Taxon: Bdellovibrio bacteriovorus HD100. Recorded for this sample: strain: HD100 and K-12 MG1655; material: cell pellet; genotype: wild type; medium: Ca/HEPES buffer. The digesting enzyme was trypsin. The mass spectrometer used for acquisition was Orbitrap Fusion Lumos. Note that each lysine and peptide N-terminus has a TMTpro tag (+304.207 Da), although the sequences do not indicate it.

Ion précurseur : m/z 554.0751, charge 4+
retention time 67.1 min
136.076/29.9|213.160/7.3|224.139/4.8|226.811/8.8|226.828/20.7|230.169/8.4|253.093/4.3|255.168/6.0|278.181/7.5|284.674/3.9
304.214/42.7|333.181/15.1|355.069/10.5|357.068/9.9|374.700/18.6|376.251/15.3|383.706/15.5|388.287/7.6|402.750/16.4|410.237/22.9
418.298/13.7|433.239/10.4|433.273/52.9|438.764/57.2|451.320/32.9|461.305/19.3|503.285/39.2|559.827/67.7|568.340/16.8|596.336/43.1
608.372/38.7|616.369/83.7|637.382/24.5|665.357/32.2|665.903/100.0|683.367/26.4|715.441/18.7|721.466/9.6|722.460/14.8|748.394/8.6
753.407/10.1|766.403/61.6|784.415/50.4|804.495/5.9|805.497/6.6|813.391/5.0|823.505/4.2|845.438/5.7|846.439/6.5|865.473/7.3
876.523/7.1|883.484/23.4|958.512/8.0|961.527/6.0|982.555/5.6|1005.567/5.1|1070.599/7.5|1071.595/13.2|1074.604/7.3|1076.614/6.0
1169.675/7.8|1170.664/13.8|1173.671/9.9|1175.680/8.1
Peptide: AGYSTVVLIEGPDKR
Confidence in the match: near certain
PTMs: only the fixed ones
Formula: C87[13C]14H167N21[15N]4O29
Calculated mass: 2212.2713 Da
Error: +0.0 ppm
Backbone bonds with an ion: 11 of 14
Protein: Endonuclease/exonuclease/phosphatase domain-containing protein (Bd2360, Q6MKM8)
Protein's organism: Bdellovibrio bacteriovorus
Precursor neutral mass: 2212.271 Da
Matched peaks: [(136.076, "immonium Y"), (213.160, "internal VL"), (304.214, "y2++"), (376.251, "b1"), (433.273, "b2"), (438.764, "y5++"), (503.285, "y6++"), (559.827, "y7++"), (568.340, "a3"), (596.336, "b3"), (616.369, "y8++"), (665.357, "b4-H2O"), (665.903, "y9++"), (683.367, "b4"), (715.441, "y10++"), (766.403, "b5-H2O"), (784.415, "b5"), (865.473, "b6-H2O"), (876.523, "y5"), (883.484, "b6"), (982.555, "b7"), (1005.567, "y6")]